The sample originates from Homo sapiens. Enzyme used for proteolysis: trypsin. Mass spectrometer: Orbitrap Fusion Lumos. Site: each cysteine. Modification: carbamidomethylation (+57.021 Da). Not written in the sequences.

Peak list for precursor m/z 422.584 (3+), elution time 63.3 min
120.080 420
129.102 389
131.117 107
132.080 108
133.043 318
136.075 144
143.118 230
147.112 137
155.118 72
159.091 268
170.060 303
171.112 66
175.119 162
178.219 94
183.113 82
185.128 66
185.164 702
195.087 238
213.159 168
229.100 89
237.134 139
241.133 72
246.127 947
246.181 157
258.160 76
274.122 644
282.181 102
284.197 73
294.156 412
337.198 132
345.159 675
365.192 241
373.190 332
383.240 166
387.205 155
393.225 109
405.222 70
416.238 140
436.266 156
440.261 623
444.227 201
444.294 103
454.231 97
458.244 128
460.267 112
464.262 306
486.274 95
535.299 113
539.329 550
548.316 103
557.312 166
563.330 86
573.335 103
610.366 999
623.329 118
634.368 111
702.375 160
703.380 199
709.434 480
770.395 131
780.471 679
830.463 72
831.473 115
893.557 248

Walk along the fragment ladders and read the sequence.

Given a precursor m/z of 422.584 and a charge of 3+, the neutral mass equals 1264.730 Da.

From a start of water plus a proton (19.018), the y ions read from the C-terminal end:
y1 147.112: +128.094 = K
y2 246.181: +99.069 = V
y3 383.240: +137.059 = H
y4 440.261: +57.021 = G
y5 539.329: +99.068 = V
y6 610.366: +71.037 = A
y7 709.434: +99.068 = V
y8 780.471: +71.037 = A
y9 893.557: +113.086 = L/I
Whole peptide (MH+) minus the last y ion: 372.18 = residues left unassigned

b ladder, read from the N-terminal end, beginning with a proton (1.007):
b2 213.159: +212.152 = a gap that fits L/I + V (order open)
b3 373.190: +160.031 = C(+57.02)
b4 486.274: +113.084 = L/I
b5 557.312: +71.038 = A

Result: [212.152]CLAVAVGHVK, incomplete where a mass is shown. L is written for L/I.

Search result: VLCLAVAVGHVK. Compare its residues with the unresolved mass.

212.152 = VL (calculated 212.152)
Whole peptide: calculated 1264.733 Da, measured 1264.730.

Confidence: 99%
Annotated peaks: [(129.102, "y1-H2O"), (133.043, "imm C(cam)"), (147.112, "y1"), (185.164, "a2"), (213.159, "b2"), (246.181, "y2"), (284.197, "LAV internal"), (294.156, "VGH internal"), (345.159, "CLA internal"), (365.192, "AVGH internal"), (373.190, "b3"), (383.240, "y3"), (387.205, "LCL internal"), (393.225, "VGHV internal"), (440.261, "y4"), (444.227, "CLAV internal"), (458.244, "LCLA internal"), (486.274, "b4"), (539.329, "y5"), (557.312, "b5"), (610.366, "y6"), (709.434, "y7"), (780.471, "y8"), (893.557, "y9")]